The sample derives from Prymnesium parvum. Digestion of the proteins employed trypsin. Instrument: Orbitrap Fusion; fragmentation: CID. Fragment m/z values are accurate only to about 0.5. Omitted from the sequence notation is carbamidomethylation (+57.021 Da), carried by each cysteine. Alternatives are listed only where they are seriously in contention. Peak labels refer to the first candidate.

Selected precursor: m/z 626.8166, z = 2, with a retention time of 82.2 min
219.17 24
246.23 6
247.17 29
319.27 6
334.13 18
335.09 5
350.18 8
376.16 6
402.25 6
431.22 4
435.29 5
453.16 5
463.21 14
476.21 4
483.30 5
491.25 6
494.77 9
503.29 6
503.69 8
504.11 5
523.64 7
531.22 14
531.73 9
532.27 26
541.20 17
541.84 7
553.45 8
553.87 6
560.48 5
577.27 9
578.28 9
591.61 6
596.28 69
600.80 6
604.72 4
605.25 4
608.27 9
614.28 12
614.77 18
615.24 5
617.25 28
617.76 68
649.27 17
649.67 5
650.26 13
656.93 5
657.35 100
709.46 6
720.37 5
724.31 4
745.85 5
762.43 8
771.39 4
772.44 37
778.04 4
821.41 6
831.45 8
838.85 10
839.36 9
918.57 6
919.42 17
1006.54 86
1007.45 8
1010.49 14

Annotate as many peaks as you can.
| m/z | ion |
|---|---|
| 219.17 | a2 |
| 246.23 | y2 |
| 247.17 | b2 |
| 334.13 | b3 |
| 402.25 | y4 |
| 463.21 | b4-H2O |
| 494.77 | y10-H2O++ |
| 503.69 | y10++ |
| 560.48 | y6 |
| 577.27 | y11++ |
| 578.28 | b5-H2O |
| 596.28 | b5 |
| 617.76 | precursor-H2O++ |
| 657.35 | y7 |
| 762.43 | b7-H2O |
| 772.44 | y8 |
| 919.42 | y9 |
| 1006.54 | y10 |

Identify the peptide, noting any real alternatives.
VFSFDPSAGVAR, 99%

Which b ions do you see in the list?
b2, b3 and b5.